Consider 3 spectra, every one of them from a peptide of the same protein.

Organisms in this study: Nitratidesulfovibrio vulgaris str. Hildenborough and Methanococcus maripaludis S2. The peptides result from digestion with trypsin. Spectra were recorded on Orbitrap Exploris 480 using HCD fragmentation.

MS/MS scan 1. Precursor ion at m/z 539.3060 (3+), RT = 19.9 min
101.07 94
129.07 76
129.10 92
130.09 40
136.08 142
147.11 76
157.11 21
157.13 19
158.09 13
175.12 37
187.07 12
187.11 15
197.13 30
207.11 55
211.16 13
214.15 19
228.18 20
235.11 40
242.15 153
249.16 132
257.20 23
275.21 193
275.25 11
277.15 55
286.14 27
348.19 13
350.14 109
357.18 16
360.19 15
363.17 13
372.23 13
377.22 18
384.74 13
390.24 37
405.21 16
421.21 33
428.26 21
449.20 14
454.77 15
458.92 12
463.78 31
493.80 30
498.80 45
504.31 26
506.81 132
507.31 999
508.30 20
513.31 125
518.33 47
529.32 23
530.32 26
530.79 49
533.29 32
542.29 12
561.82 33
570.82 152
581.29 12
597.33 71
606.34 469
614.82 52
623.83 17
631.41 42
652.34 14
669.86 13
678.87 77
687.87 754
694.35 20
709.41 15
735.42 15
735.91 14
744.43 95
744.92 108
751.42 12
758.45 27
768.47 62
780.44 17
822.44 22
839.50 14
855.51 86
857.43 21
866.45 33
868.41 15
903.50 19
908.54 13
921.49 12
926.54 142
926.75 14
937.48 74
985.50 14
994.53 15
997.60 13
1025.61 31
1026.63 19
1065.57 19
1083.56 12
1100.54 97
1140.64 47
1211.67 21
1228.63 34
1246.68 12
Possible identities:
1) GAIYADVASHLKDKK	highly likely
Peak identities: 687.87 is y12²⁺ | 606.34 is y11²⁺ | 275.21 is y2 | 242.15 is b3 | 570.82 is y10²⁺ | 136.08 is imm(Y) | 926.54 is y8 | 249.16 is IY-CO internal | 513.31 is y9²⁺ | 350.14 is YAD internal | 101.07 is a2 | 129.10 is y1-H2O | 855.51 is y7 | 678.87 is y12-H2O²⁺ | 129.07 is b2 | 147.11 is y1 | 597.33 is y11-H2O²⁺ | 768.47 is y6 | 207.11 is YA-CO internal | 277.15 is IY internal | 518.33 is y4 | 1140.64 is y10 | 631.41 is y5 | 130.09 is y1-NH3 | 235.11 is YA internal | 390.24 is y3 | 561.82 is y10-H2O²⁺ | 533.29 is parent-H2O³⁺ | 463.78 is y8²⁺ | 1025.61 is y9 | 286.14 is ADV internal | 504.31 is y9-H2O²⁺ | 257.20 is y2-H2O | 428.26 is y7²⁺ | 1211.67 is y11 | 214.15 is a3 | 377.22 is a4 | 357.18 is ADVA internal | 405.21 is b4 | 187.11 is y3-NH3²⁺ | 454.77 is y8-H2O²⁺ | 735.91 is y13-NH3²⁺ | 449.20 is YADV internal | 348.19 is AIY internal | 372.23 is y3-H2O | 384.74 is y6²⁺ | 908.54 is y8-H2O | 187.07 is AD internal | 458.92 is y12³⁺

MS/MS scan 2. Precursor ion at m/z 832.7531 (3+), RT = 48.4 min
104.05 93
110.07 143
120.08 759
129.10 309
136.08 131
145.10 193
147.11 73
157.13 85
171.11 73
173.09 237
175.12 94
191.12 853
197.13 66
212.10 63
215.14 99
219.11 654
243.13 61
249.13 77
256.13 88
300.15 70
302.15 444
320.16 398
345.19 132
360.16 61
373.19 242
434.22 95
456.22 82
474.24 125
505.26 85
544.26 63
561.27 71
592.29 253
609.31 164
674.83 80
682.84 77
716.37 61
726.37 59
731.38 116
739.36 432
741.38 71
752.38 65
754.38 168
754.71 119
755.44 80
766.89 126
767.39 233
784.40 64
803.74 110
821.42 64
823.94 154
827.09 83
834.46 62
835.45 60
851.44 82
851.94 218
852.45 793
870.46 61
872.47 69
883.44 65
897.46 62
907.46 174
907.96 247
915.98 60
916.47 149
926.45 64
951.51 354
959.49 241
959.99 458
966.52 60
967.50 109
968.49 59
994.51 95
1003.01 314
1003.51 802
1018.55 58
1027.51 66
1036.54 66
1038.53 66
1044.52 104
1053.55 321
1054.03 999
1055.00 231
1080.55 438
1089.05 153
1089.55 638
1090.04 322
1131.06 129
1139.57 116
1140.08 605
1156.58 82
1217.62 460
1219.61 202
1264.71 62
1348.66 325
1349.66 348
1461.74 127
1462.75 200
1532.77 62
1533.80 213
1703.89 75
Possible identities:
1) AFTATSSQGLALMHEVLFSAAGMR	almost certain
Peak identities: 191.12 is a2 | 852.45 is y8 | 120.08 is imm(F) | 219.11 is b2 | 1217.62 is y11 | 959.99 is y18²⁺ isotope | 302.15 is b3-H2O | 1080.55 is y10 | 739.36 is y7 | 320.16 is b3 | 951.51 is y9 | 1349.66 is y12 isotope | 1348.66 is y12 | 1003.01 is y19²⁺ | 592.29 is y6 | 907.96 is y17-NH3²⁺ isotope | 373.19 is b4-H2O | 959.49 is y18²⁺ | 173.09 is TA internal | 767.39 is y14²⁺ isotope | 851.94 is y16²⁺ | 1462.75 is y13 isotope | 145.10 is TA-CO internal | 907.46 is y17-NH3²⁺ | 609.31 is y11²⁺ | 1089.05 is y21²⁺ | 110.07 is imm(H) | 1131.06 is y22-NH3²⁺ | 1461.74 is y13 | 766.89 is y14²⁺ | 474.24 is b5-H2O | 1139.57 is y22²⁺ | 731.38 is y13²⁺ | 1044.52 is y20-H2O²⁺ | 434.22 is y4 | 175.12 is y1 | 104.05 is imm(M) | 505.26 is y5 | 827.09 is parent-NH3³⁺ | 674.83 is y12²⁺ | 249.13 is FT internal | 171.11 is GL internal | 561.27 is b6-H2O | 1532.77 is y14 | 870.46 is b17-H2O²⁺ | 915.98 is y17²⁺ | 726.37 is y21³⁺

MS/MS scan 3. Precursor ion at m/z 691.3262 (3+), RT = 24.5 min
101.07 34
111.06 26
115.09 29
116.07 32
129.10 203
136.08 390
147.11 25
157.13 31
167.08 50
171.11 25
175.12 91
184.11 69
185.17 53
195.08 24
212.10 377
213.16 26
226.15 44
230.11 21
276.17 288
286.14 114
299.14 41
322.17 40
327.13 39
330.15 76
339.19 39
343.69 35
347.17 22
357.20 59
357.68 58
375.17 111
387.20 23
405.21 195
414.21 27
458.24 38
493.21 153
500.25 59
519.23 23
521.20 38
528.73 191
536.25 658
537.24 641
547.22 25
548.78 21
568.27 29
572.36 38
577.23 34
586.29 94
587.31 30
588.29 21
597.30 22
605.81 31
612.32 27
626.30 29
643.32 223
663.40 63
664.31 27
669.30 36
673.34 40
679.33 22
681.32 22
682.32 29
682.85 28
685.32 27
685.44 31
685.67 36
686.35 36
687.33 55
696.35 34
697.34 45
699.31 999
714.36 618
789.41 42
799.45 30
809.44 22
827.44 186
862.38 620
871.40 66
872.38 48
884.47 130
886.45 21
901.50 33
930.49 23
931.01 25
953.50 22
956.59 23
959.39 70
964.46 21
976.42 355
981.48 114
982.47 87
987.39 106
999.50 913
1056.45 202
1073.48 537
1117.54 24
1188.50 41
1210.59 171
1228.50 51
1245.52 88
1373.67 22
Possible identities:
1) KPMTQGALGDPNYYMETR	almost certain
Peak identities: 699.31 is y5 | 999.50 is b10 | 536.25 is y4 | 537.24 is y8²⁺ | 862.38 is y6 | 714.36 is b7 | 1073.48 is y8 | 136.08 is imm(Y) | 212.10 is PN internal | 976.42 is y7 | 276.17 is y2 | 643.32 is b6 | 1056.45 is y8-NH3 | 405.21 is y3 | 528.73 is y8-NH3²⁺ | 827.44 is b8 | 1210.59 is b12 | 884.47 is b9 | 286.14 is LGD internal | 981.48 is b10-H2O | 375.17 is PNY internal | 175.12 is y1 | 1245.52 is y10 | 982.47 is b10-NH3 | 330.15 is PMT internal | 959.39 is y7-NH3 | 184.11 is PN-CO internal | 357.20 is b3 | 500.25 is b10²⁺ | 357.68 is b7²⁺ | 687.33 is b13²⁺ | 1228.50 is y10-NH3 | 697.34 is b7-NH3 | 226.15 is b2 | 1188.50 is y9 | 322.17 is b6²⁺ | 339.19 is b3-H2O | 327.13 is DPN internal | 458.24 is b4 | 101.07 is imm(Q) | 696.35 is b7-H2O | 605.81 is b12²⁺ | 799.45 is a8 | 626.30 is b6-NH3 | 685.32 is parent-H2O³⁺ | 171.11 is LG internal | 387.20 is y3-H2O | 519.23 is y4-NH3 | 809.44 is b8-H2O | 230.11 is TQ internal | 548.78 is b11²⁺

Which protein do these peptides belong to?
Pyruvate synthase subunit PorA (porA, Q6LX47, Methanococcus maripaludis).

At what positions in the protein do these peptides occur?
AFTATSSQGLALMHEVLFSAAGMR (76-99), KPMTQGALGDPNYYMETR (205-222), GAIYADVASHLKDKK (332-346).

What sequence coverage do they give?
Residues covered: 57; residues in the protein: 387; coverage: 15%.